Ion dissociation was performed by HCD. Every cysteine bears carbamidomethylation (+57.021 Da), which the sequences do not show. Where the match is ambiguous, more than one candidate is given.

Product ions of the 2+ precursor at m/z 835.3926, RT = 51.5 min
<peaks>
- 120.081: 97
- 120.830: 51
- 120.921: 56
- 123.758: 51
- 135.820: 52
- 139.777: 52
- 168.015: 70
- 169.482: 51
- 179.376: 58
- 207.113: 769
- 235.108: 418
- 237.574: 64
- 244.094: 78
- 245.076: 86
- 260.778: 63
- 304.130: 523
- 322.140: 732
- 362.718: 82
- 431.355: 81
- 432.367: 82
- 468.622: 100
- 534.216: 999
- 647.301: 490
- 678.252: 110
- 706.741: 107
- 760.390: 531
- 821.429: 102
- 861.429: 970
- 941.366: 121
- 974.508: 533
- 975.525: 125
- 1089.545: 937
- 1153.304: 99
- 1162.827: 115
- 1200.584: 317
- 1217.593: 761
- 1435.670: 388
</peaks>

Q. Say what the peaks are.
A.
mz,ion
534.216,y4
647.301,y5
760.390,y6
861.429,y7
974.508,y8
1089.545,y9
1217.593,y10
1435.670,y12
235.108,b2
322.140,b3
245.076,y2-H2O
1200.584,y10-NH3
304.130,b3-H2O
678.252,b6-H2O
207.113,a2
244.094,internal-QD
120.081,Imm-F

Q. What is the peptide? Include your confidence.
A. SFSMQDLTLIRDED, 0.99